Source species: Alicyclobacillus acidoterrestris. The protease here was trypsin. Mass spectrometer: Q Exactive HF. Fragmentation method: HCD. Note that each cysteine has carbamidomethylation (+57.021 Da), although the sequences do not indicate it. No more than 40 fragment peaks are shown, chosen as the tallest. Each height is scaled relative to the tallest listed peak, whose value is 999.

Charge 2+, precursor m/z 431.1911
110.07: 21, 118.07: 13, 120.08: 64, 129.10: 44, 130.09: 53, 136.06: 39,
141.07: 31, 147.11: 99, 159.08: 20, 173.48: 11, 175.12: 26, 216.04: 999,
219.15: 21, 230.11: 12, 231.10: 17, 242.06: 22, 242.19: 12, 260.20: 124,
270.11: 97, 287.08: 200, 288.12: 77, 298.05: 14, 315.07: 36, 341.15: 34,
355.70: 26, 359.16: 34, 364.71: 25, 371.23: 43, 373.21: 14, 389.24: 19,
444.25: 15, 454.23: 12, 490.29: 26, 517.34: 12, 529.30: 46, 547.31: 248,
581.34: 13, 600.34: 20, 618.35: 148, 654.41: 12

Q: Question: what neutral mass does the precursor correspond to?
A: A neutral mass of 860.368 Da follows from (m/z − 1.00728) × 2.

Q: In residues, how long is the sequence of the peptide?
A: 7 residues in total.

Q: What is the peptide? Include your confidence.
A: Y[+79.9663]AGTEIK [almost certain, 99%]

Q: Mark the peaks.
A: 129.10: y1-H2O, 130.09: y1-NH3, 141.07: int(GT-H2O), 147.11: y1, 159.08: int(GT), 216.04: a1, 230.11: int(AGT), 231.10: int(TE), 242.19: y2-H2O, 260.20: y2, 270.11: int(GTE-H2O), 287.08: a2, 288.12: int(GTE), 315.07: b2, 359.16: int(AGTE), 371.23: y3-H2O, 389.24: y3, 490.29: y4, 529.30: y5-H2O, 547.31: y5, 600.34: y6-H2O, 618.35: y6

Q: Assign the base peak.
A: At m/z 216.04 the ion is a1, which denotes the first residue (Y), charge 1+, minus CO.